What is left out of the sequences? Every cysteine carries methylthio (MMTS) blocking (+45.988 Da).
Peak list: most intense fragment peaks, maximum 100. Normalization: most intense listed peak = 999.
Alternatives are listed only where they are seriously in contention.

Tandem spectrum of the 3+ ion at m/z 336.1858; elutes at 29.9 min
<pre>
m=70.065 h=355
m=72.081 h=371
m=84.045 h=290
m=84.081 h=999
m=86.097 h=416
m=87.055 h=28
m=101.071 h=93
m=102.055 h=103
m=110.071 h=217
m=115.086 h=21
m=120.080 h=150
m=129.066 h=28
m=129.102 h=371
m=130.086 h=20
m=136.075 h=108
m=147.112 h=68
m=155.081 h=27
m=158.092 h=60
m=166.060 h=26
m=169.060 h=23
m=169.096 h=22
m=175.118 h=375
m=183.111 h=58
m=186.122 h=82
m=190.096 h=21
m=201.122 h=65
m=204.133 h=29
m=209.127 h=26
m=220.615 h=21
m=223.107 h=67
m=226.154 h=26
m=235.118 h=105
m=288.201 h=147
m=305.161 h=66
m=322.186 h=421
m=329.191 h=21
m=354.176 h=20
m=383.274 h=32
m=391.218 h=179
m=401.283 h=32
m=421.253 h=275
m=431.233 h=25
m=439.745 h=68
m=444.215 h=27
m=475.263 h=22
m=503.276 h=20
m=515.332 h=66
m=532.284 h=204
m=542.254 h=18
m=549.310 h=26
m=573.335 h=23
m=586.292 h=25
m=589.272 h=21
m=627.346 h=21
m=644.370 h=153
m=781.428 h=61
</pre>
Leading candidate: GKQGSQVFR
Conf.: 0.99
Chemical formula: C43H71N15O13
Monoisotopic mass: 1005.5356 Da
Precursor mass error: -0.0 ppm
Share of listed intensity explained: 53%
Stretches of unproven order: Q3-S5
Annotated peaks: imm. V (72.081); imm. Q-NH3 (84.045); imm. K-NH3 (84.081); imm. Q (101.071); imm. F (120.080); y1-NH3+ (158.092); b2-NH3+ (169.096); y1+ (175.118); b2+ (186.122); b5-H2O++ (220.615); y2-NH3+ (305.161); y2+ (322.186); b4-NH3+ (354.176); y3+ (421.253); y8++ (475.263); y4-NH3+ (532.284); y4+ (549.310); b6+ (586.292)

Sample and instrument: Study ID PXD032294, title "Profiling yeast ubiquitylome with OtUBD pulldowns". Source species: Saccharomyces cerevisiae. Recorded for this sample: material: whole cell lysate, affinity pulldown eluate; medium: YPD; time: mid-exponential phase. Cleaved with trypsin. Acquisition instrument: Q Exactive.